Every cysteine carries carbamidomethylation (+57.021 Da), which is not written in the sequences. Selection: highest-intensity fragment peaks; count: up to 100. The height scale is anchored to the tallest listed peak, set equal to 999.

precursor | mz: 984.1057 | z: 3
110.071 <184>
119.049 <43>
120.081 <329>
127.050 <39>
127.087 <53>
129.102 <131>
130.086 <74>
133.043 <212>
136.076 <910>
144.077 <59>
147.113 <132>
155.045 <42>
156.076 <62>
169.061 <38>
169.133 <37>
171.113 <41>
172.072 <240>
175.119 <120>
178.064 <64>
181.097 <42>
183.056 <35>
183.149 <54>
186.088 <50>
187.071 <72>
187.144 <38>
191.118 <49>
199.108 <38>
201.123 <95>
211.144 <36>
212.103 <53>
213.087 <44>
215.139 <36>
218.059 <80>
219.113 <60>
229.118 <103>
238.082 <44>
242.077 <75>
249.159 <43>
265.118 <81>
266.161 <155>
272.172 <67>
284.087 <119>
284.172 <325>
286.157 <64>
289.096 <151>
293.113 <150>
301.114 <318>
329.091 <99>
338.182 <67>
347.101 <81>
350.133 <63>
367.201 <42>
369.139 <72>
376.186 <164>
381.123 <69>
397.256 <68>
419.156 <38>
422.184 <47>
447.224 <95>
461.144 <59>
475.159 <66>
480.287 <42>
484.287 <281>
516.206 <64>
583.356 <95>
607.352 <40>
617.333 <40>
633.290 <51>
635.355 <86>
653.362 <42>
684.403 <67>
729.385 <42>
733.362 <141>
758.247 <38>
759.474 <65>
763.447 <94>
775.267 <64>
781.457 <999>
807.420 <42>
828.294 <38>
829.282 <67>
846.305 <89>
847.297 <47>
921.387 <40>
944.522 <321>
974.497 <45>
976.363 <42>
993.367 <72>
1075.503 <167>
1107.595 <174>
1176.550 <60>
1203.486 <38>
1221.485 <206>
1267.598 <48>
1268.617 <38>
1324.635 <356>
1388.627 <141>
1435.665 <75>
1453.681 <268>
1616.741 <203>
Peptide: NGECQGEAFLDIYEGCYYPTVSLHK
How sure: high
Lower-ranked matches: none
Modifications: only the fixed ones | Chemical formula: C130H188N32O43S2 | Precursor mass error: +0.1 ppm | Bonds covered: 18 of 24 | Observed mass: 2949.295 Da | Stretches of unproven order: N1-G2, Q5-E7, L10-D11, G15-Y17
Peak identities: 110.071 imm(H), 120.081 imm(F), 129.102 y1-H2O, 130.086 y1-NH3, 133.043 imm(C(cam)), 136.076 imm(Y), 144.077 a2, 147.113 y1, 155.045 b2-NH3, 169.061 internal GE-H2O, 171.113 internal PT-CO, 172.072 b2, 181.097 internal PT-H2O, 186.088 internal QG, 187.071 internal GE, 191.118 internal AF-CO, 199.108 internal PT, 201.123 internal TV, 218.059 internal GC, 219.113 internal AF, 229.118 internal LD, 265.118 internal YE-CO, 266.161 y2-H2O, 284.087 b3-NH3, 284.172 y2, 289.096 internal CQ, 293.113 internal YE, 301.114 b3, 329.091 internal GEC-H2O, 338.182 internal SLH, 347.101 internal GEC, 350.133 internal YEG, 376.186 internal FLD, 381.123 internal GCY, 397.256 y3, 447.224 internal AFLD, 461.144 b4, 475.159 internal GECQ, 484.287 y4, 583.356 y5, 635.355 internal PTVSLH, 684.403 y6, 758.247 b7-NH3, 763.447 y7-H2O, 775.267 b7, 781.457 y7, 828.294 b8-H2O, 829.282 b8-NH3, 846.305 b8, 944.522 y8, 993.367 b9, 1221.485 b11, 1324.635 y11, 1435.665 y12-H2O, 1453.681 y12, 1616.741 y13

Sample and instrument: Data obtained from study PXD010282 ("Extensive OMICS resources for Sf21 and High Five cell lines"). The study covers Spodoptera frugiperda and Trichoplusia ni. Sample details: strain: Sf21; material: cells; extract: tryptic peptides, high pH reversed-phase prefractionated; method: MaxQuant Andromeda peak list, HCD FTMS. Digest: trypsin. Charge deconvolution was applied to those fragments whose charge was readable.